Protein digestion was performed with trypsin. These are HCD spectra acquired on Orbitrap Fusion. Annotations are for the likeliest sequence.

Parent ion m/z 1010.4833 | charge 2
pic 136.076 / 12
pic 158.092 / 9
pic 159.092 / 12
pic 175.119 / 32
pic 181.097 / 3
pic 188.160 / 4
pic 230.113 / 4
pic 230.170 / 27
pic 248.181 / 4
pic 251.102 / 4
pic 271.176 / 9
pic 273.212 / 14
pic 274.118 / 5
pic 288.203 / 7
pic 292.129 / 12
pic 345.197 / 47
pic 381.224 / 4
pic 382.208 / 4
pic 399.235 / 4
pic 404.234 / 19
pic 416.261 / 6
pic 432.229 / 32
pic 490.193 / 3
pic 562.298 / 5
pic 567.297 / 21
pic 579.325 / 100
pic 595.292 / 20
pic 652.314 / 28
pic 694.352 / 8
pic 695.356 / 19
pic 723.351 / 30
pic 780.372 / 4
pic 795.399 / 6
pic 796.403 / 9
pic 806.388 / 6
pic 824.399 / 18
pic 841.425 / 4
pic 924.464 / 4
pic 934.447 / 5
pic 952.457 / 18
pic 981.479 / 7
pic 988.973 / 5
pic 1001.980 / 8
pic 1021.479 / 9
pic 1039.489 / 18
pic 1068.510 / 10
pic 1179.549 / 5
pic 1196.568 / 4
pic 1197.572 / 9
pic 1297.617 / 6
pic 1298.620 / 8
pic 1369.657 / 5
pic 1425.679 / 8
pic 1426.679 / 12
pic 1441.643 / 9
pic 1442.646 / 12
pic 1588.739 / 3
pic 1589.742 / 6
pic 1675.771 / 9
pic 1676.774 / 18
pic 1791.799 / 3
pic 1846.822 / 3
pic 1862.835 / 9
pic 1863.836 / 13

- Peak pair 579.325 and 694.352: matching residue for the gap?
  Gap 115.027: aspartate (D), residue mass 115.027.

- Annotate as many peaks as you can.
  y1+ +R (175.119); y2+ +L (288.203); y3+ +Q (416.261); y4+ +Y (579.325); y5+ +D (694.352); y6+ +T (795.399); y7+ +W (981.479); y8+ +S (1068.510); y9+ +Q (1196.568); y10+ +T (1297.617); y12+ +GA (1425.679); y13+ +Y (1588.739); y14+ +S (1675.771); b1+ +[TMT6plex]-D (345.197); b2+ +S (432.229); b3+ +Y (595.292); b4+ +G (652.314); b5+ +A (723.351); b6+ +T (824.399); b7+ +Q (952.457); b8+ +S (1039.489); b11+ +WTD (1441.643); y1-NH3+ (158.092); y2-NH3+ (271.176); y3-NH3+ (399.235); y4-NH3+ (562.298); y9-NH3+ (1179.549); b6-H2O+ (806.388); b7-H2O+ (934.447); b8-H2O+ (1021.479); a2+ (404.234); a3+ (567.297); a5+ (695.356); a6+ (796.403); a7+ (924.464); prec-NH3++ (1001.980); int TQ (230.113); int SY (251.102); int SW (274.118); int YQ (292.129); int SWTD (490.193); Imm-Y (136.076); Imm-W (159.092); tag ion (230.170); y10+ M+1 (1298.620); y12+ M+1 (1426.679); b11+ M+1 (1442.646)

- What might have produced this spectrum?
  [TMT6plex]-DSYGATQSWTDYQLR, probability 0.99